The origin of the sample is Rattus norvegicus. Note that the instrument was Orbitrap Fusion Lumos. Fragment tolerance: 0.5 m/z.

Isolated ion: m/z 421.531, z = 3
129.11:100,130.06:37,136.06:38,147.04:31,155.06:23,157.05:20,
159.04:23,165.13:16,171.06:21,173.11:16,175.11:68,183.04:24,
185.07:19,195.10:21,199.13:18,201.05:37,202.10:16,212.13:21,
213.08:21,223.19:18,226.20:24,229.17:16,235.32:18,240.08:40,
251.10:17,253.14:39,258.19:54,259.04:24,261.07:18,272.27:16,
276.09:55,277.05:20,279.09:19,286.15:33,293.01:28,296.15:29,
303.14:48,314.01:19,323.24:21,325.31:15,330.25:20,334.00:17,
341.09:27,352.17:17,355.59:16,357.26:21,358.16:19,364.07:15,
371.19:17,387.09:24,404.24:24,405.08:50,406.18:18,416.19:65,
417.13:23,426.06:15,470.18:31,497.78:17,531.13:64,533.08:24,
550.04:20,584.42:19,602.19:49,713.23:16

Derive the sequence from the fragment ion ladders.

The precursor appears at m/z 421.531 with charge 3+; its neutral mass is 1261.571 Da.

Stepping through the y ions from the C-terminus, beginning from water plus a proton (19.018):
y1 175.11: +156.09 = R
y2 303.14: +128.03 = K/Q
y3 416.19: +113.05 = L/I
y4 531.13: +114.94 = D
y5 602.19: +71.06 = A
From the end of the y ladder to the whole peptide (MH+): 660.39 = residues not identified by this step

b ions: N-terminus first, starting mass one proton (1.007):
b2 276.09: +275.08 = possibly F + K/Q, or K/Q + M(+15.99) (order not shown)
b3 405.08: +128.99 = E
b4 533.08: +128.00 = K/Q

The complement of y 602.19 lies 128.32 from b 533.08: K/Q

Partial sequence: [275.08 Da]E(K/Q)(K/Q)ADL(K/Q)R. L = Leu or Ile.

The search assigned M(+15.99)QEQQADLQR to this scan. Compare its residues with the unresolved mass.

275.08 Da is M(+15.99)Q, whose residues add up to 275.094.
Total: 1261.572 Da calculated, 1261.571 Da from the precursor.

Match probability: 99%
Fragment annotation: {"y1": 175.11, "y3": 416.19, "y4": 531.13, "b2": 276.09, "b3": 405.08, "y5": 602.19, "y2": 303.14, "b4": 533.08, "b3-H2O": 387.09, "y3 iso1": 417.13, "y1-H2O": 157.05, "b3 iso1": 406.18}